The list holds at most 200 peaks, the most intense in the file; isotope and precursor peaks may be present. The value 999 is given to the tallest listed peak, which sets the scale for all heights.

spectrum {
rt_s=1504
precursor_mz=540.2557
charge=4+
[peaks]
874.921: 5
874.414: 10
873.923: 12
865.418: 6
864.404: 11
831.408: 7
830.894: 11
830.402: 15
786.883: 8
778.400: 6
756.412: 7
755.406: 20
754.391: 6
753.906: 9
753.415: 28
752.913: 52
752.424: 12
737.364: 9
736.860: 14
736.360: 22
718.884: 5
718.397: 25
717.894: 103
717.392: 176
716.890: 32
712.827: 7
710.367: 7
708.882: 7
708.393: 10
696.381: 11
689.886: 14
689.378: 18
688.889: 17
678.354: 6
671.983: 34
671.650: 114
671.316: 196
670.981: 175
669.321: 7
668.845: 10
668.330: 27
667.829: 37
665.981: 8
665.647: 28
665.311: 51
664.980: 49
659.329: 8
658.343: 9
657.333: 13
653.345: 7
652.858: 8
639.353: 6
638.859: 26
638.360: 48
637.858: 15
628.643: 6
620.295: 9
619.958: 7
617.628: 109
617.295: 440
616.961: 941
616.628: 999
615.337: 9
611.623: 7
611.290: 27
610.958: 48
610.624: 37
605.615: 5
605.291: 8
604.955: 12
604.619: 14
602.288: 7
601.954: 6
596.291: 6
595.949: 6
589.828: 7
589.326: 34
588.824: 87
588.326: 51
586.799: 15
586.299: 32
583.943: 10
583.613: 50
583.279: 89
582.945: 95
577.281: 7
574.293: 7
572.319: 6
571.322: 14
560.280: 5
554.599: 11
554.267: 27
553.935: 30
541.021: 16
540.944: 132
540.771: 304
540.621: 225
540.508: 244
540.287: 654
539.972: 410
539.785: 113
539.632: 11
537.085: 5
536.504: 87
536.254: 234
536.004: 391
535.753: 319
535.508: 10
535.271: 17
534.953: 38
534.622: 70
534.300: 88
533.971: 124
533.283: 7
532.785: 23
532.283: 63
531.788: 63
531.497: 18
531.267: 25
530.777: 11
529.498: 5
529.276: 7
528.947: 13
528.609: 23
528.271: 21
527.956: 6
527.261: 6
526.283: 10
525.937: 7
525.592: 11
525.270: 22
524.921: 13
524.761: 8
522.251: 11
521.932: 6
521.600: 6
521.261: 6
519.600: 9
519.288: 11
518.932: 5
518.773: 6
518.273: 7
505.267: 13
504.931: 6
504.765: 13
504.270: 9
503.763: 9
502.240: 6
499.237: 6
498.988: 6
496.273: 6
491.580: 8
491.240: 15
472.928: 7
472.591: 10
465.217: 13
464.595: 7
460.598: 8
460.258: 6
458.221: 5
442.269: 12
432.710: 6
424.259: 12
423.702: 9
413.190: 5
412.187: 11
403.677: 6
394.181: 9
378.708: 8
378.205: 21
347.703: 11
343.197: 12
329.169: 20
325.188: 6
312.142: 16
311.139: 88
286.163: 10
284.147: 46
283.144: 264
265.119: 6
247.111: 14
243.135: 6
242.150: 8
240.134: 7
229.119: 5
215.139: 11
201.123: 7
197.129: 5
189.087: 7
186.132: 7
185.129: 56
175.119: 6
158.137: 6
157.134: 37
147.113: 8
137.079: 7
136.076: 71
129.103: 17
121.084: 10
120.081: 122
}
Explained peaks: 120.081 imm(F) | 121.084 imm(F) 13C | 136.076 imm(Y) | 137.079 imm(Y) 13C | 175.119 y1+ | 189.087 internal TS | 265.119 internal YT | 283.144 a2+ | 284.147 a2+ 13C | 311.139 b2+ | 312.142 b2+ 13C | 347.703 y5++ | 394.181 b3-H2O+ | 403.677 b7-H2O++ | 412.187 b3+ | 413.190 b3+ 13C | 491.240 y11+++ | 504.765 y8++ | 505.267 y8++ 13C | 524.921 y12+++ | 535.753 prec-H2O++++ | 536.004 prec-NH3++++ | 536.254 prec-NH3++++ 13C | 536.504 prec-NH3++++ 13C2 | 553.935 y13+++ | 554.267 y13+++ 13C | 554.599 y13+++ 13C2 | 582.945 y14+++ | 583.279 y14+++ 13C | 583.613 y14+++ 13C2 | 583.943 y14+++ 13C3 | 586.299 y9++ | 586.799 y9++ 13C | 616.628 y15+++ | 616.961 y15+++ 13C | 617.295 y15+++ 13C2 | 617.628 y15+++ 13C3 | 667.829 y10++ | 668.330 y10++ 13C | 670.981 y16+++ | 671.316 y16+++ 13C | 671.650 y16+++ 13C2 | 671.983 y16+++ 13C3 | 736.360 y11++ | 736.860 y11++ 13C | 737.364 y11++ 13C2 | 786.883 y12++ | 830.402 y13++
Ranking: {"FYTSSTHYYGQETYVRR": 0.99}
Modifications: none | Precursor error: +1.0 ppm | Explained intensity: 53% | Backbone bonds with an ion: 11 of 16 | Stretches of unproven order: G10-E12, T13-R16

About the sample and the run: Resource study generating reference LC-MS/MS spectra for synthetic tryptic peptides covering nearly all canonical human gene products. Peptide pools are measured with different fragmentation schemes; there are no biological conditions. Conditions of this sample: run type: standard. Fragmentation: HCD. No biological sample was used; the peptides were synthesised.